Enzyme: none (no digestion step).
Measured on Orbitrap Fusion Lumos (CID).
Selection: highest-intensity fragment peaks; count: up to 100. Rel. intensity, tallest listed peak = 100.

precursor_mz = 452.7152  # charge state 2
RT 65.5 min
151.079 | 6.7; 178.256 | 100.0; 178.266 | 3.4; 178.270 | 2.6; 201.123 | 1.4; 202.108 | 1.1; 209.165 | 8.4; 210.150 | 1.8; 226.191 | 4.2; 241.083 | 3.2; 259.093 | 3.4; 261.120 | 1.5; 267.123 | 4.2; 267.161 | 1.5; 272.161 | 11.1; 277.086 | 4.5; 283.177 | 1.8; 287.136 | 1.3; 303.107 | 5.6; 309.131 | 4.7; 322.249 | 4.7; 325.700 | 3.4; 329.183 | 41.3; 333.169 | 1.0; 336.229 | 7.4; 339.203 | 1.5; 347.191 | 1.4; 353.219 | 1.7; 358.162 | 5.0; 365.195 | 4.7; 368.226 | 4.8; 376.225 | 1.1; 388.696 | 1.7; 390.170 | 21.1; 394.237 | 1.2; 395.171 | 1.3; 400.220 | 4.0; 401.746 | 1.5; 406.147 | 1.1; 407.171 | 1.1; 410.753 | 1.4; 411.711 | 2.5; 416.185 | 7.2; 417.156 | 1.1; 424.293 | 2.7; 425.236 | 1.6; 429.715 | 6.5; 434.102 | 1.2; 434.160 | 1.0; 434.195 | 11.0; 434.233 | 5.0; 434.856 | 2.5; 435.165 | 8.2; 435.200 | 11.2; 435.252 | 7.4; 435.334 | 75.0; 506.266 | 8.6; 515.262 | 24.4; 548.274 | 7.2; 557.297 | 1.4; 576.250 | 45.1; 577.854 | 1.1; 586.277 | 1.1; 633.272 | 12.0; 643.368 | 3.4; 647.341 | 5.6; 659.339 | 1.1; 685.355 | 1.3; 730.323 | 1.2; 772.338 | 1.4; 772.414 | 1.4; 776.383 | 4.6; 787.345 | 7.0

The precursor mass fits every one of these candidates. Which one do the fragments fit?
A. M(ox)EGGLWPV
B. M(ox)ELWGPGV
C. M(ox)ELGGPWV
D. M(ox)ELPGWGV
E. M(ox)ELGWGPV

B (M(ox)ELWGPGV). Number of matched b and y ions: 2 for A, 9 for B, 4 for C, 5 for D and 6 for E.

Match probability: 99%
Fragment ions:
272.161 → y_3+
277.086 → b_2+
329.183 → y_4+
390.170 → b_3+
515.262 → y_5+
576.250 → b_4+
633.272 → b_5+
730.323 → b_6+
787.345 → b_7+